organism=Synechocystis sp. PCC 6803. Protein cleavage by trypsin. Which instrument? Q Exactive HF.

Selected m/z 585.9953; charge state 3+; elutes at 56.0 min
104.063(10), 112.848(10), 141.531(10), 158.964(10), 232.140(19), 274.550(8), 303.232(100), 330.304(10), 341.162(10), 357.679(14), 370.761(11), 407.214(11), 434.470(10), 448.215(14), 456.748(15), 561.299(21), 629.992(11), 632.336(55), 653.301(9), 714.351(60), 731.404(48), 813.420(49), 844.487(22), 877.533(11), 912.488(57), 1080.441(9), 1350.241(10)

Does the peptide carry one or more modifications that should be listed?
Modifications to report: none.

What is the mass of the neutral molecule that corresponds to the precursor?
1754.964 Da [(m/z − 1.00728) × 3].

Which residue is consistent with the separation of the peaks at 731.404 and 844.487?
The gap is 113.083, which matches leucine or isoleucine (L/I), residue mass 113.084.

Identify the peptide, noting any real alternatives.
RSGDIGQVVIVAITDGR
Match probability: 99%

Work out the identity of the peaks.
714.351 b7; 912.488 b9; 632.336 y6; 813.420 b8; 731.404 y7; 844.487 y8; 561.299 y5; 232.140 y2; 456.748 b9(2+); 357.679 b7(2+); 448.215 y4; 407.214 b8(2+)

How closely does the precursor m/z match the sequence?
A theoretical m/z of 585.9952 puts the error at +0.1 ppm.